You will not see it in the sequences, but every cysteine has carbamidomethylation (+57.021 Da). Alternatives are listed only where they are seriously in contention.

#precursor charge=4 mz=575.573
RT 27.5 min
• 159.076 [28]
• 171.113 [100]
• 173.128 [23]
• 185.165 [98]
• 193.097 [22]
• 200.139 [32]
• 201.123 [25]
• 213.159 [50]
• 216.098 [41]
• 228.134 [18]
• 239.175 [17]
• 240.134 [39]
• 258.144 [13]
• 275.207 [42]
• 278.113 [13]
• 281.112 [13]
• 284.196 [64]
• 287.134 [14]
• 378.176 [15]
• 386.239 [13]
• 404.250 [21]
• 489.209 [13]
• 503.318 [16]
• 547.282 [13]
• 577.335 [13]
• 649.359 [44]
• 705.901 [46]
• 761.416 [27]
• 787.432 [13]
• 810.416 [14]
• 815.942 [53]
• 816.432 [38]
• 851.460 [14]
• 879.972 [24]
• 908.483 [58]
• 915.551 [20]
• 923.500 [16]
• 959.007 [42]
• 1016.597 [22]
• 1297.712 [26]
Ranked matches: {"AVLVTGGAGYIGSHTVAELVEKK": 0.99}
PTMs: none; Elemental formula: C103H171N27O32; Intensity explained: 79%; Bonds covered: 16 of 22; From protein: UDP-glucose 4-epimerase (Cthe_0186, A3DBU8); Protein's organism: Acetivibrio thermocellus
Ion assignments: 159.076 = internal TG, 171.113 = b2, 173.128 = internal VT-CO, 185.165 = internal VL-CO, 201.123 = internal VT, 213.159 = internal VL, 216.098 = internal TGG, 240.134 = internal EK-H2O, 258.144 = internal EK, 275.207 = y2, 284.196 = b3, 287.134 = internal TGGA, 386.239 = y3-H2O, 404.250 = y3, 503.318 = y4, 577.335 = y10++, 649.359 = y12++, 705.901 = y13++, 787.432 = y14++, 815.942 = y15++, 851.460 = y16++, 879.972 = y17++, 908.483 = y18++, 915.551 = y8, 959.007 = y19++, 1016.597 = y9, 1297.712 = y12

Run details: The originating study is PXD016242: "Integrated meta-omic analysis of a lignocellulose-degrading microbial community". Conditions of this sample: organism: SEM1b microbial consortium (Ruminiclostridium thermocellum, Coprothermobacter proteolyticus, Methanothermobacter thermautotrophicus and others); material: cells from culture; medium: spruce cellulose medium; time: 13 h. Proteolysis was carried out with trypsin. Instrument = Q Exactive; fragmentation = HCD.